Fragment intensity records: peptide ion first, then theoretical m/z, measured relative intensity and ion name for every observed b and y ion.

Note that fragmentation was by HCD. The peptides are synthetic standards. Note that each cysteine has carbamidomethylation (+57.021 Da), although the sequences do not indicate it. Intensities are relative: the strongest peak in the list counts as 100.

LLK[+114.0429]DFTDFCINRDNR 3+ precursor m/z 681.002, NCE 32
1) 175.12 : 16.0 (y1+)
2) 227.18 : 16.0 (b2+)
3) 289.16 : 100.0 (y2+)
4) 404.19 : 3.0 (y3+)
5) 469.31 : 30.0 (b3+)
6) 547.76 : 46.0 (y8++)
7) 605.28 : 9.0 (y9++)
8) 655.80 : 16.0 (y10++)
9) 729.33 : 62.0 (y11++)
10) 786.85 : 92.0 (y12++)
11) 907.92 : 62.0 (y13++)
12) 964.46 : 13.0 (y14++)

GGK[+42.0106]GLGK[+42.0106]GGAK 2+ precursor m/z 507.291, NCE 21
1) 147.11 : 5.0 (y1+)
2) 218.15 : 2.0 (y2+)
3) 275.17 : 3.0 (y3+)
4) 285.16 : 66.0 (b3+)
5) 332.19 : 16.0 (y4+)
6) 342.18 : 16.0 (b4+)
7) 450.27 : 50.0 (y9++)
8) 455.26 : 29.0 (b5+)
9) 478.78 : 7.0 (y10++)
10) 502.30 : 7.0 (y5+)
11) 512.28 : 3.0 (b6+)
12) 559.32 : 65.0 (y6+)
13) 672.40 : 20.0 (y7+)
14) 682.39 : 9.0 (b7+)
15) 729.43 : 100.0 (y8+)
16) 739.41 : 1.0 (b8+)
17) 867.47 : 4.0 (b10+)

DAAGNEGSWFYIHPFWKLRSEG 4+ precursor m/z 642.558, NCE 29
1) 187.07 : 100.0 (b2+)
2) 258.11 : 24.0 (b3+)
3) 315.13 : 7.0 (b4+)
4) 345.20 : 1.0 (y6++)
5) 419.56 : 2.0 (y10+++)
6) 429.17 : 4.0 (b5+)
7) 448.22 : 3.0 (y4+)
8) 457.25 : 1.0 (y11+++)
9) 511.61 : 5.0 (y12+++)
10) 558.22 : 4.0 (b6+)
11) 560.30 : 34.0 (y9++)
12) 560.63 : 9.0 (y13+++)
13) 561.30 : 20.0 (y5+)
14) 622.65 : 10.0 (y14+++)
15) 628.83 : 35.0 (y10++)
16) 651.67 : 3.0 (y15+++)
17) 670.67 : 12.0 (y16+++)
18) 685.37 : 28.0 (y11++)
19) 689.39 : 7.0 (y6+)
20) 702.27 : 1.0 (b8+)
21) 713.69 : 5.0 (y17+++)
22) 751.70 : 7.0 (y18+++)
23) 766.90 : 81.0 (y12++)
24) 770.71 : 10.0 (y19+++)
25) 788.38 : 4.0 (b20+++)
26) 794.39 : 10.0 (y20+++)
27) 840.44 : 92.0 (y13++)
28) 933.48 : 41.0 (y14++)
29) 976.99 : 22.0 (y15++)
30) 1005.50 : 52.0 (y16++)
31) 1022.54 : 2.0 (y8+)
32) 1070.03 : 14.0 (y17++)
33) 1119.59 : 21.0 (y9+)
34) 1256.65 : 4.0 (y10+)

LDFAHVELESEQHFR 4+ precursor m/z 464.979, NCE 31
1) 175.12 : 19.0 (y1+)
2) 229.12 : 38.0 (b2+)
3) 230.13 : 15.0 (y3++)
4) 292.64 : 3.0 (b5++)
5) 294.16 : 9.0 (y4++)
6) 311.48 : 2.0 (y7+++)
7) 322.19 : 39.0 (y2+)
8) 402.19 : 38.0 (y6++)
9) 459.25 : 57.0 (y3+)
10) 466.71 : 10.0 (y7++)
11) 470.90 : 75.0 (y11+++)
12) 494.58 : 33.0 (y12+++)
13) 523.26 : 21.0 (y8++)
14) 543.60 : 44.0 (y13+++)
15) 571.28 : 9.0 (b10++)
16) 581.94 : 100.0 (y14+++)
17) 584.28 : 11.0 (b5+)
18) 587.30 : 50.0 (y4+)
19) 587.78 : 27.0 (y9++)
20) 637.31 : 35.0 (y10++)
21) 705.84 : 40.0 (y11++)
22) 716.35 : 23.0 (y5+)
23) 741.36 : 21.0 (y12++)
24) 803.38 : 54.0 (y6+)
25) 812.39 : 23.0 (b7+)
26) 932.42 : 23.0 (y7+)
27) 1045.51 : 10.0 (y8+)
28) 1174.55 : 13.0 (y9+)
29) 1273.62 : 8.0 (y10+)

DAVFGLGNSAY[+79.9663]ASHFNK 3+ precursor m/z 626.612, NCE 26
1) 147.11 : 3.0 (y1+)
2) 187.07 : 34.0 (b2+)
3) 261.16 : 4.0 (y2+)
4) 286.14 : 32.0 (b3+)
5) 408.22 : 5.0 (y3+)
6) 433.21 : 3.0 (b4+)
7) 490.23 : 2.0 (b5+)
8) 545.28 : 3.0 (y4+)
9) 552.73 : 5.0 (y9++)
10) 603.31 : 2.0 (b6+)
11) 609.75 : 4.0 (y10++)
12) 632.32 : 4.0 (y5+)
13) 638.26 : 32.0 (y11++)
14) 694.80 : 12.0 (y12++)
15) 703.35 : 3.0 (y6+)
16) 723.31 : 64.0 (y13++)
17) 796.85 : 100.0 (y14++)
18) 846.38 : 12.0 (y15++)
19) 946.38 : 7.0 (y7+)
20) 1017.42 : 6.0 (y8+)
21) 1104.45 : 5.0 (y9+)
22) 1275.52 : 4.0 (y11+)

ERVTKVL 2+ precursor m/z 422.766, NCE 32
1) 132.10 : 15.0 (y1+)
2) 231.17 : 11.0 (y2+)
3) 286.15 : 5.0 (b2+)
4) 307.68 : 2.0 (b5++)
5) 357.22 : 59.0 (b6++)
6) 358.24 : 1.0 (y6++)
7) 385.22 : 4.0 (b3+)
8) 486.27 : 17.0 (b4+)
9) 614.36 : 100.0 (b5+)
10) 713.43 : 12.0 (b6+)

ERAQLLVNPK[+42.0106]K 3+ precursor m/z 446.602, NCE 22
1) 147.11 : 2.0 (y1+)
2) 207.64 : 3.0 (y3++)
3) 243.13 : 5.0 (b4++)
4) 264.66 : 8.0 (y4++)
5) 299.67 : 20.0 (b5++)
6) 314.19 : 12.0 (y5++)
7) 317.22 : 3.0 (y2+)
8) 356.21 : 32.0 (b6++)
9) 370.74 : 4.0 (y6++)
10) 405.75 : 12.0 (b7++)
11) 414.27 : 61.0 (y3+)
12) 427.28 : 1.0 (y7++)
13) 462.77 : 2.0 (b8++)
14) 485.25 : 28.0 (b4+)
15) 511.29 : 6.0 (b9++)
16) 528.31 : 82.0 (y4+)
17) 598.33 : 100.0 (b5+)
18) 627.38 : 97.0 (y5+)
19) 711.41 : 67.0 (b6+)
20) 740.47 : 15.0 (y6+)
21) 810.48 : 11.0 (b7+)
22) 853.55 : 1.0 (y7+)

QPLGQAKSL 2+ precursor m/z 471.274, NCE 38
1) 132.10 : 80.5 (y1+)
2) 219.13 : 100.0 (y2+)
3) 226.12 : 2.6 (b2+)
4) 339.20 : 7.8 (b3+)
5) 347.23 : 74.0 (y3+)
6) 362.21 : 5.2 (b7++)
7) 396.22 : 40.3 (b4+)
8) 405.73 : 18.2 (b8++)
9) 407.25 : 3.9 (y8++)
10) 418.27 : 57.1 (y4+)
11) 546.32 : 9.1 (y5+)
12) 603.35 : 67.5 (y6+)
13) 716.43 : 23.4 (y7+)
14) 810.45 : 18.2 (b8+)

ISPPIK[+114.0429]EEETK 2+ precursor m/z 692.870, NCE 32
1) 147.11 : 4.0 (y1+)
2) 201.12 : 3.0 (b2+)
3) 248.16 : 9.0 (y2+)
4) 377.20 : 1.0 (y3+)
5) 495.76 : 1.0 (y7++)
6) 506.25 : 2.0 (y4+)
7) 544.29 : 17.0 (y8++)
8) 592.81 : 100.0 (y9++)
9) 635.29 : 2.0 (y5+)
10) 636.33 : 3.0 (y10++)
11) 877.43 : 5.0 (y6+)
12) 990.51 : 4.0 (y7+)
13) 1087.56 : 22.0 (y8+)
14) 1184.62 : 10.0 (y9+)